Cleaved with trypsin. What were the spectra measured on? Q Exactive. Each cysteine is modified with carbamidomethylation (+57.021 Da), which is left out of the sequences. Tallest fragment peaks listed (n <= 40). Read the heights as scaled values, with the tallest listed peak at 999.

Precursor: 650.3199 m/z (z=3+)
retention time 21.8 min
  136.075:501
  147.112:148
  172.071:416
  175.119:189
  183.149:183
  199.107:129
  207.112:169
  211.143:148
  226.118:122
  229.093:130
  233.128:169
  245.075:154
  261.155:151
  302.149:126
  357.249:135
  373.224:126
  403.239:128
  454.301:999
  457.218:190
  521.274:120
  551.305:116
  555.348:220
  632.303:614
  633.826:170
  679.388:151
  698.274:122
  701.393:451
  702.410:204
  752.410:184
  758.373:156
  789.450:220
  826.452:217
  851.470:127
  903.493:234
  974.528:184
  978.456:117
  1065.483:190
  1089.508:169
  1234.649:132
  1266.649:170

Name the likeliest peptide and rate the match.
GNVDNNTPYANSFTPPIK (99%)

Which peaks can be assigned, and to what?
m/z 147.112: y1
m/z 357.249: y3
m/z 454.301: y4
m/z 555.348: y5
m/z 702.410: y6
m/z 789.450: y7
m/z 903.493: y8
m/z 974.528: y9
m/z 1234.649: y11
m/z 172.071: b2
m/z 698.274: b7-NH3
m/z 183.149: int. PI-CO
m/z 199.107: int. TP
m/z 211.143: int. PI
m/z 229.093: int. NN
m/z 136.075: Imm-Y

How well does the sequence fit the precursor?
The calculated m/z equals 650.3182; accordingly, the error equals +2.7 ppm.